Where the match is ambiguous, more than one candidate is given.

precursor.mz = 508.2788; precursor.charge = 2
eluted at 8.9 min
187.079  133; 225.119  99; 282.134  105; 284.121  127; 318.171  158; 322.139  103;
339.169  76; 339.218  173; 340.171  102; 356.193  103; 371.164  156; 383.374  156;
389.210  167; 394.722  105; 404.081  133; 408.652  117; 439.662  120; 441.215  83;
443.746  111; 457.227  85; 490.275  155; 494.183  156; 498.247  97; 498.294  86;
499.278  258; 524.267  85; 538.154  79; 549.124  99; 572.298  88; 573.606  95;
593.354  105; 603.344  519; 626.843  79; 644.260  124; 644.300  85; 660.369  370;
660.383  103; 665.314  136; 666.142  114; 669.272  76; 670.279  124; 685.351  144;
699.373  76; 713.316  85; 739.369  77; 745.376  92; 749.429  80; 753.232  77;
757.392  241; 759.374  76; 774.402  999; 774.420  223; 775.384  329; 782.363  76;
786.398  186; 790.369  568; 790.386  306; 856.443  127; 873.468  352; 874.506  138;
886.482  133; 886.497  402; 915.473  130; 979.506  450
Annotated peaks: y4 at 318.171, y5 +A at 389.210, y7 +LT at 603.344, y8 +G at 660.369, y9 +N at 774.402, y10 +V at 873.468, b4 at 356.193, y9-NH3 at 757.392, y10-NH3 at 856.443, b4-NH3 at 339.169, p-H2O^2+ at 499.278
Ranked matches:
#1 AAVNGLTAGGGK: 0.99
Modifications: none; Formula: C42H74N14O15; Calculated monoisotopic mass: 1014.5458 Da; Mass error: -2.7 ppm; Share of listed intensity explained: 31%; Bonds covered: 6 of 11; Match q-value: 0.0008; Species: Caulobacter vibrioides; Residues the ladder does not order: L6-T7, G9-K12

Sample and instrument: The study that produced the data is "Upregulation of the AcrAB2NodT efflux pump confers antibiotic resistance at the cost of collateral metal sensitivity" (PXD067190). Biological source: Caulobacter vibrioides. Sample details: material: whole cells (total protein fraction). The sample was digested using trypsin. Acquisition was done on timsTOF Pro.